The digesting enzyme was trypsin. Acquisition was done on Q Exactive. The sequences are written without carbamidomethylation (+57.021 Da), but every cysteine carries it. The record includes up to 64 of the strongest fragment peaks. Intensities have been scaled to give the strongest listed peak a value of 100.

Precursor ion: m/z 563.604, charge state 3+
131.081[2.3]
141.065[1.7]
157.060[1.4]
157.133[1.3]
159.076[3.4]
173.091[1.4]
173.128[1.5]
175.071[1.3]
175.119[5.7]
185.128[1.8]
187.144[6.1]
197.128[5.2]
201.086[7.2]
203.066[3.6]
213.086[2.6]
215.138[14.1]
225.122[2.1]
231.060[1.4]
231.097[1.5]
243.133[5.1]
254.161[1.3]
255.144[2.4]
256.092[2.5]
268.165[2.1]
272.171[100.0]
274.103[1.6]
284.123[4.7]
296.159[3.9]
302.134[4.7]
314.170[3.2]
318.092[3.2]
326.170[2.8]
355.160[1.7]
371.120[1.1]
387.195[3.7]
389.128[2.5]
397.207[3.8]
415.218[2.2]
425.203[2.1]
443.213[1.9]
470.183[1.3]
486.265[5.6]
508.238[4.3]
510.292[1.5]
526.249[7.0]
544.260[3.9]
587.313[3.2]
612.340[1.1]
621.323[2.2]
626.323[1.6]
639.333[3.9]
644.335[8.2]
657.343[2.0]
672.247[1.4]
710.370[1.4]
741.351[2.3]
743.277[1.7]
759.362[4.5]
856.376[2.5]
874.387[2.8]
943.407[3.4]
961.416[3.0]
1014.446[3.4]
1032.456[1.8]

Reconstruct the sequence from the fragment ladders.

The uncharged mass of the precursor at m/z 563.604 (3+) is 1687.790 Da.

y ladder, read from the C-terminal end, beginning with water plus a proton (19.018):
y1 175.119: +156.101 = R
y2 272.171: +97.052 = P
y3 387.195: +115.024 = D
y4 486.265: +99.070 = V
y5 587.313: +101.048 = T
y6 644.335: +57.022 = G
y7 759.362: +115.027 = D
y8 874.387: +115.025 = D
y9 961.416: +87.029 = S
y10 1032.456: +71.040 = A
How far from the last y ion to MH+? 656.34 = an unread stretch

Starting from a proton (1.007), the b series reads from the N-terminus:
b2 243.133: +242.126 = a gap that could be E + L/I, or K + N
b3 314.170: +71.037 = A
b4 443.213: +129.043 = E
b5 544.260: +101.047 = T
b6 657.343: +113.083 = L/I

Together the steps give [242.126 Da]AETLASDDGTVDPR, with each open stretch written as its mass. Mass does not tell L from I, so L stands for either.

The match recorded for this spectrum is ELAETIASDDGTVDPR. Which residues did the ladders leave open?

The gap of 242.126 is EL, calculated 242.127.
The peptide's calculated mass is 1687.790 Da.

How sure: confident, 99%
Annotated peaks: 131.081 (internal AS-28) | 141.065 (internal AS-18) | 157.133 (internal LA-28) | 159.076 (internal AS) | 173.091 (internal AE-28) | 175.071 (internal SD-28) | 175.119 (y1) | 185.128 (internal LA) | 201.086 (internal AE) | 203.066 (internal SD) | 213.086 (internal DP) | 215.138 (a2) | 225.122 (b2-18) | 231.060 (internal DD) | 231.097 (internal ET) | 243.133 (b2) | 254.161 (y2-18) | 255.144 (y2-17) | 256.092 (internal ASD-18) | 272.171 (y2) | 274.103 (internal ASD) | 284.123 (internal AET-18) | 296.159 (b3-18) | 302.134 (internal AET) | 314.170 (b3) | 318.092 (internal SDD) | 387.195 (y3) | 389.128 (internal ASDD) | 415.218 (a4) | 425.203 (b4-18) | 443.213 (b4) | 486.265 (y4) | 526.249 (b5-18) | 544.260 (b5) | 587.313 (y5) | 626.323 (y6-18) | 639.333 (b6-18) | 644.335 (y6) | 657.343 (b6) | 710.370 (b7-18) | 741.351 (y7-18) | 759.362 (y7) | 856.376 (y8-18) | 874.387 (y8) | 943.407 (y9-18) | 961.416 (y9) | 1014.446 (y10-18) | 1032.456 (y10)